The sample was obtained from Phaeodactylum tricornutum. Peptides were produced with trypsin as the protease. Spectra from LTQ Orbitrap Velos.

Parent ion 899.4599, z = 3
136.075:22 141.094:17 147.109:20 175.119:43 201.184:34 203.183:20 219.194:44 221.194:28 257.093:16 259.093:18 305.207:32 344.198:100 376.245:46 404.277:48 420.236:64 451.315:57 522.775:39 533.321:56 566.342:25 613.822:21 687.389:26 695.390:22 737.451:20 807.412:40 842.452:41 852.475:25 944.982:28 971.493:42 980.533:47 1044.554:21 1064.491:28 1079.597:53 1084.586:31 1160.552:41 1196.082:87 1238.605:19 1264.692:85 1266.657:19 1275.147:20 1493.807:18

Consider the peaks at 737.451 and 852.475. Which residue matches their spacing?
A gap of 115.024 fits aspartate (D), residue mass 115.027.

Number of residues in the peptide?
The peptide has 18 residues.

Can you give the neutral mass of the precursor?
2695.358 Da, obtained as 3 × (m/z − 1.00728).

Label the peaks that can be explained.
136.075  immonium Y
404.277  b1
451.315  y1
566.342  y2
695.390  y3
737.451  b4
842.452  y4
852.475  b5
971.493  y5
980.533  b6
1079.597  b7
1084.586  y6

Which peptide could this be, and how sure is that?
1) [iTRAQ8plex]-VYGLDQVM[Oxidation]SGELLEFEDK[iTRAQ8plex] 90%